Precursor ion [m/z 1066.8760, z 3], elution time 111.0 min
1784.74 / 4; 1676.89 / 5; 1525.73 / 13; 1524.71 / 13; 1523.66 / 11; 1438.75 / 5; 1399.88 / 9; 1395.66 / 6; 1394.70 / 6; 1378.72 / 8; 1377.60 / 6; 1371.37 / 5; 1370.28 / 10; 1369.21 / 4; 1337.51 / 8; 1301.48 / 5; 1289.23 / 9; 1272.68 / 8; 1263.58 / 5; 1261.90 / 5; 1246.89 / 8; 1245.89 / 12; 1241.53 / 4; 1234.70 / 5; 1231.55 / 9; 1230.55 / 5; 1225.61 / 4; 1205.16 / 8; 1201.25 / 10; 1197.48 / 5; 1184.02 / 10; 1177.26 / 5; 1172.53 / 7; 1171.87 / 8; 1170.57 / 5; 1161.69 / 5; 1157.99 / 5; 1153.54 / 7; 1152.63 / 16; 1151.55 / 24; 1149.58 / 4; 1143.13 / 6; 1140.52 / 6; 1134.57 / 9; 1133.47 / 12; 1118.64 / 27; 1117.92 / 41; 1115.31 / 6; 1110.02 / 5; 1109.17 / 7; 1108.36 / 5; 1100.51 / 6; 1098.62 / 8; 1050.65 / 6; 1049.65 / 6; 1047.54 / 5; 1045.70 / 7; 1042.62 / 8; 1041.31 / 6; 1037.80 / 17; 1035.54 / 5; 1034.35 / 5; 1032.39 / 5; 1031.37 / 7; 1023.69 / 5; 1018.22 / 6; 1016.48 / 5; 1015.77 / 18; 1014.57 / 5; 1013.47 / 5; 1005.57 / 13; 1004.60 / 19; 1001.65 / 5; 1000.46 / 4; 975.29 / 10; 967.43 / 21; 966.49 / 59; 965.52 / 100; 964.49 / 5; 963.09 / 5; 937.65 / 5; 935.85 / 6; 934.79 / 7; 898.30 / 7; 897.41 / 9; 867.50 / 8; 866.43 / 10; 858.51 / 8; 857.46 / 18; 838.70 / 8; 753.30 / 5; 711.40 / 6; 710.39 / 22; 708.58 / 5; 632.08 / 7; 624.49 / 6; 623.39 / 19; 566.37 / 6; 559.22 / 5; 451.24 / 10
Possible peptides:
1. [+304.2071]-M[+15.9949]DWLVPATC[+57.0215]EPIQSVFFFSGDK[+304.2071] (confidence 98%)
Calculated monoisotopic mass: 3197.6063 Da; Mass error: -0.0 ppm; Share of listed intensity explained: 47%; Cleavages seen: 14 of 21; Source protein: Vitronectin (VTN, P04004); Neutral mass: 3197.606 Da
Ions assigned: y1 451.24; y2 566.37; y3 623.39; y3 isotope 624.49; y4 710.39; y4 isotope 711.40; b3 753.30; y12++ 838.70; y5 857.46; b4 866.43; b5 965.52; b5 isotope 966.49; b14++ 975.29; y6 1004.60; y6 isotope 1005.57; b15-H2O++ 1015.77; y17++ 1117.92; y7 1151.55; y7 isotope 1152.63; b17++ 1171.87; b8 1234.70; b9 1394.70; b9 isotope 1395.66; b10 1523.66; b10 isotope 1524.71

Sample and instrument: The sample was taken from Homo sapiens. Experimental condition: material: retina (macular punch inferior to fovea); mixed in multiplex: post-mortem interval 12 h and 18 h, 7 donors; fraction: high pH fraction 35% acetonitrile. The digest was prepared with trypsin. Fragmentation by CID; spectra measured on Orbitrap Eclipse. Fragment masses are of low resolution, good to about 0.5 m/z.